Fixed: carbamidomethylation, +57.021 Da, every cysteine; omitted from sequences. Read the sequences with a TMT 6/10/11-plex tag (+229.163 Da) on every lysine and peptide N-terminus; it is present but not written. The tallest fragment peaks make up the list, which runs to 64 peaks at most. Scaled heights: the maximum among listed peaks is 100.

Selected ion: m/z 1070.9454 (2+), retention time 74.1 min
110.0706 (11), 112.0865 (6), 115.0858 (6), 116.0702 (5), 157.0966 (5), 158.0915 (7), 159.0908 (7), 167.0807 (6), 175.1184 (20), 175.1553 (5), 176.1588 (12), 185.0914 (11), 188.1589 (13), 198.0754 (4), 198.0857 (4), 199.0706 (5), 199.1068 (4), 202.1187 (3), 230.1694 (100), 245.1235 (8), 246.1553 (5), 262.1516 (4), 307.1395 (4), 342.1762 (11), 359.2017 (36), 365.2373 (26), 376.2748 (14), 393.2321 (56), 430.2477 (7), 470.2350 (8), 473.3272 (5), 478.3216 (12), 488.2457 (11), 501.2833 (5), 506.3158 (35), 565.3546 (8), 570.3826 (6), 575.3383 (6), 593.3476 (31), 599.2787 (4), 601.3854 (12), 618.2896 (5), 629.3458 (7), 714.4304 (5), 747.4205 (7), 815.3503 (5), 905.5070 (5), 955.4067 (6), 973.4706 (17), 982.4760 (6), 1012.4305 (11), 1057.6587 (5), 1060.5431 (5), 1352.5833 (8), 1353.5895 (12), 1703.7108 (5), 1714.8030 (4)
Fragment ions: 175.1184 -> y1+ | 262.1516 -> y2+ | 359.2017 -> y3+ | 488.2457 -> y4+ | 393.2321 -> b1+ | 506.3158 -> b2+ | 593.3476 -> b3+ | 747.4205 -> b5+ | 158.0915 -> y1-NH3+ | 245.1235 -> y2-NH3+ | 342.1762 -> y3-NH3+ | 470.2350 -> y4-H2O+ | 599.2787 -> y5-H2O+ | 815.3503 -> y7-H3PO4+ | 575.3383 -> b3-H2O+ | 365.2373 -> a1+ | 478.3216 -> a2+ | 565.3546 -> a3+ | 157.0966 -> int SP-CO | 167.0807 -> int SP-H2O | 185.0914 -> int SP | 112.0865 -> R-NH3 immonium | 159.0908 -> W immonium | 230.1694 -> whole tag
Peptide candidates:
* YLSPGWGS[Phospho]AS[Phospho]EEEPSR - high, 99%
Modified residues: phosphorylation on S8 and phosphorylation on S10; Elemental formula: C84[13C]4H132N21[15N]O36P2; Monoisotopic mass: 2139.8754 Da; Mass error: +0.4 ppm; Matched intensity: 65%; Bonds covered: 8 of 15; Protein match: La-related protein 6 (LARP6, Q9BRS8); Position in protein: 49-64; Protein's organism: Homo sapiens; Observed mass: 2139.876 Da; Residues the ladder does not order: P4-G5, W6-E12

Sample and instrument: Taxonomy: Homo sapiens. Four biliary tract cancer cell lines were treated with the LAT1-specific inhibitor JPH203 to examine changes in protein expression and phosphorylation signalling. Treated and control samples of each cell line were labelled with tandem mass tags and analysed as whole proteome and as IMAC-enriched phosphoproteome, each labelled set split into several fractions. Recorded for this sample: strain: KKU-100; material: biliary tract cancer cells; extract: IMAC phosphopeptide enrichment. Cleaved with trypsin. MS instrument: Q Exactive.